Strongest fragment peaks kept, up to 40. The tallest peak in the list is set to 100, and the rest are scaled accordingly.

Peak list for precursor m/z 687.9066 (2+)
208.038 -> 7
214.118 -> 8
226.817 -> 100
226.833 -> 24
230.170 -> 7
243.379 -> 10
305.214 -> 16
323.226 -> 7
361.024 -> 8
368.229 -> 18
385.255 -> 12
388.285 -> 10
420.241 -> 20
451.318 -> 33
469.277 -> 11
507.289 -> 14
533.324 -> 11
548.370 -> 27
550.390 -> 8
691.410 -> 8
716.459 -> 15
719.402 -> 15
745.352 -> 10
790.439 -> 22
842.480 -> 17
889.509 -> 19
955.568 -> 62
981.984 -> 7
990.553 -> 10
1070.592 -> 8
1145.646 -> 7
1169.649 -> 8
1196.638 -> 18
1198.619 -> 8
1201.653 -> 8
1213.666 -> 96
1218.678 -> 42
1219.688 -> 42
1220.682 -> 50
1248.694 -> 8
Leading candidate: (tmtpro)-DIWAVTPIR (prob. 0.99)
Modifications: a TMTpro tag on the N-terminus; Formula: C58[13C]7H104N14[15N]2O16; Calculated monoisotopic mass: 1373.7992 Da; Intensity explained: 29%; Cleavages seen: 6 of 8; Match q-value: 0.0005; Source protein: Transcriptional regulator, LysR family (Bd0897, Q6MPF8); Protein positions: 258-266; Precursor neutral mass: 1373.799 Da
Annotation: 305.214: cleaved tag | 368.229: y3-17 | 385.255: y3 | 420.241: b1 | 469.277: y4-17 | 533.324: b2 | 691.410: a3 | 719.402: b3 | 790.439: b4 | 842.480: y7 | 889.509: b5 | 955.568: y8 | 990.553: b6

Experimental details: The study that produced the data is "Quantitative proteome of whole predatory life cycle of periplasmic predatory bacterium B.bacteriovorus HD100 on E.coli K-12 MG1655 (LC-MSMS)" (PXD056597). Sample: Bdellovibrio bacteriovorus HD100. Proteolysis: trypsin. Spectra from Orbitrap Fusion Lumos.